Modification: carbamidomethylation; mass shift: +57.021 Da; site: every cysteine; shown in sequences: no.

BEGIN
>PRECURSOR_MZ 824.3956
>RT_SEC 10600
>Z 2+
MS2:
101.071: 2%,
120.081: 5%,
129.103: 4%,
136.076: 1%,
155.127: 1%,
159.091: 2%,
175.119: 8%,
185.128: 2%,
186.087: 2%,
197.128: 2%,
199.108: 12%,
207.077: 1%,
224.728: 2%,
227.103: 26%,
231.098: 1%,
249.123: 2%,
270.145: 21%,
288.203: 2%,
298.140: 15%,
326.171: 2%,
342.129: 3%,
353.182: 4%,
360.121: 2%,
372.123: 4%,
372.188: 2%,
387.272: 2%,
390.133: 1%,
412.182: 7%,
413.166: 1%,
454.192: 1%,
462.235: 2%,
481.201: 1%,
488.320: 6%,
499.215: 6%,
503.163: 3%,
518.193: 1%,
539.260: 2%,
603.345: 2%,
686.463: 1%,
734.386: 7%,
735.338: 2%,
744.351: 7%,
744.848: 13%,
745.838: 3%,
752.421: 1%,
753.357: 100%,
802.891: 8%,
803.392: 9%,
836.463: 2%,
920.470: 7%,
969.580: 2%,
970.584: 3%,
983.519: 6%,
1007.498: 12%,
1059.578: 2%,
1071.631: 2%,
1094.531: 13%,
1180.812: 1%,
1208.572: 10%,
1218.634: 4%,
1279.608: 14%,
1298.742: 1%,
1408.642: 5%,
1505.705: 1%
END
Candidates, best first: {"[+43.0058]-VPEANSSWMDTVIR": "secure"}
Formula: C70H110N20O24S | Theoretical neutral mass: 1646.7723 Da | Precursor error: +2.7 ppm | Intensity explained: 70% | Bond coverage: 13 of 13 | Organism: Homo sapiens | Observed mass: 1646.777 Da
Fragment assignments:
* 159.09 = imm. W
* 175.12 = y1
* 186.09 = internal-AN
* 199.11 = internal-PE-CO
* 227.10 = internal-PE
* 288.20 = y2
* 298.14 = internal-PEA
* 387.27 = y3
* 412.18 = internal-PEAN
* 488.32 = y4
* 499.22 = internal-PEANS
* 539.26 = y9-NH3^2
* 603.35 = y5
* 734.39 = y6
* 744.35 = y13-H2O^2
* 744.85 = y13-NH3^2
* 753.36 = y13^2
* 920.47 = y7
* 1007.50 = y8
* 1094.53 = y9
* 1208.57 = y10
* 1279.61 = y11
* 1408.64 = y12
* 1505.71 = y13

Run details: Species: Homo sapiens. Sample conditions: material: cells; strain: 143B.TK- and its rho0 derivative (mixed); method: SILAC labelling, Q Exactive; silac mix: rho0 cells versus parental 143B.TK- cells. The digest was prepared with trypsin. The technique used to fragment the peptides was HCD.